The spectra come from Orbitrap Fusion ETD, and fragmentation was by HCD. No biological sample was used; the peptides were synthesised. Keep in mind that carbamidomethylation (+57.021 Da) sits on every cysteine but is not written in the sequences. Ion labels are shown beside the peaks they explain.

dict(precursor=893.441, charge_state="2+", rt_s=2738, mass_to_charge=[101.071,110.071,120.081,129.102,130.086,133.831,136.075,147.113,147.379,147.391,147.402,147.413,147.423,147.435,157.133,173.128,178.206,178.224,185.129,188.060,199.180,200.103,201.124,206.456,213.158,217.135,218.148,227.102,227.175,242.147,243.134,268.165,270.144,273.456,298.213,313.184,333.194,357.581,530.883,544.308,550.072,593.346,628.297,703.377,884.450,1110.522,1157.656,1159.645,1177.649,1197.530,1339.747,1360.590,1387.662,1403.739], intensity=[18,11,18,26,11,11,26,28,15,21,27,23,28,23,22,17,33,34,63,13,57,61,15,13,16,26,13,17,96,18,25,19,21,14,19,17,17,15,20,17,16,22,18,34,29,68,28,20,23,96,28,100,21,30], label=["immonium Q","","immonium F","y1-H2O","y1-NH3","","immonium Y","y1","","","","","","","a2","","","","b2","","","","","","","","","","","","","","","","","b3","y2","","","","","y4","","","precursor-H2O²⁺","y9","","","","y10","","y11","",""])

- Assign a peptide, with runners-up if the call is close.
  LAQLYSGDETDLFWK, 0.99

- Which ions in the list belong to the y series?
  y1, y2, y4, y9, y10 and y11.